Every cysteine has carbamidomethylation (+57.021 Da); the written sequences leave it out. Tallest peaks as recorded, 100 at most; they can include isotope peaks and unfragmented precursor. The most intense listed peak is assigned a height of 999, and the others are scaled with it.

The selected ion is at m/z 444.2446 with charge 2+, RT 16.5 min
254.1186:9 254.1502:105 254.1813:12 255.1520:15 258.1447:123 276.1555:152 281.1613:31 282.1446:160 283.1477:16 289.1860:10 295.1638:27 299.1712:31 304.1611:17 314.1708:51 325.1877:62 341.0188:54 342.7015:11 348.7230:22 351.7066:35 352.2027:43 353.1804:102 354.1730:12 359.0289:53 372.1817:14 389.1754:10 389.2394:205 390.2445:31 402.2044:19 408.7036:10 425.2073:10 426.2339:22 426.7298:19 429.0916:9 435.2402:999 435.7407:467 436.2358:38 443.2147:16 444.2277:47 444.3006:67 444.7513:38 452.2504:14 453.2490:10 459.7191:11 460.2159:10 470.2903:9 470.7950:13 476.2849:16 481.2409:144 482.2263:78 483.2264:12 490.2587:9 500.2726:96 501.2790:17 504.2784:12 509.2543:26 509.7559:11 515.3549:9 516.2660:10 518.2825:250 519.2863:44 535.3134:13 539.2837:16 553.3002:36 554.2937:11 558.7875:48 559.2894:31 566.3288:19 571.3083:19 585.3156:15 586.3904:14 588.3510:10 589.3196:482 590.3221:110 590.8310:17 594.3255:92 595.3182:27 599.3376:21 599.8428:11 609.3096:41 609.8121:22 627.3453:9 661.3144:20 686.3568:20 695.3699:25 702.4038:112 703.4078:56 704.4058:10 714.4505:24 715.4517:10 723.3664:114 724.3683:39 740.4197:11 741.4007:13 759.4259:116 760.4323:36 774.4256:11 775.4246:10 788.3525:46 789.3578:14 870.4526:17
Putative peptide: QGLAELEK
How sure: 99%
Close rivals: none in contention
Chemical formula: C38H66N10O14; Theoretical neutral mass: 886.4760 Da; Explained intensity: 75%; Backbone bonds with an ion: 6 of 7; Protein's organism: Myxococcus xanthus; Order taken from the database: E7-K8
Fragment assignments:
ion	m/z
p-H2O++	435.2402
y5	589.3196
p-H2O++ isotope	435.7407
y4	518.2825
y3	389.2394
b3-NH3	282.1446
y2	276.1555
b5-H2O	481.2409
y2-H2O	258.1447
y7	759.4259
b7-H2O	723.3664
y6	702.4038
y5 isotope	590.3221
b4-NH3	353.1804
y4-H2O	500.2726
b6-H2O	594.3255
b5-NH3	482.2263
y6 isotope	703.4078
internal LAE	314.1708
y4 isotope	519.2863
b7-H2O isotope	724.3683
y7 isotope	760.4323
y6++	351.7066
b3-H2O	281.1613
y3 isotope	390.2445
b3	299.1712
y5++	295.1638
y5-H2O	571.3083
y4-H2O isotope	501.2790
internal AELE	443.2147
b3-NH3 isotope	283.1477
b5-NH3 isotope	483.2264
y6-H2O++	342.7015
y6 2nd isotope	704.4058
Probable second peptide in the scan: TAQALLAAK, charge 2, m/z 443.77; its peaks: y3 289.1860, y5 515.3549, y6 586.3904, y7 714.4505

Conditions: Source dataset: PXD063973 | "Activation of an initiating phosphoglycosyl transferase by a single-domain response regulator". The sample was taken from Myxococcus xanthus DK 1622. The digestion used trypsin. Acquired on Orbitrap Exploris 480 with HCD.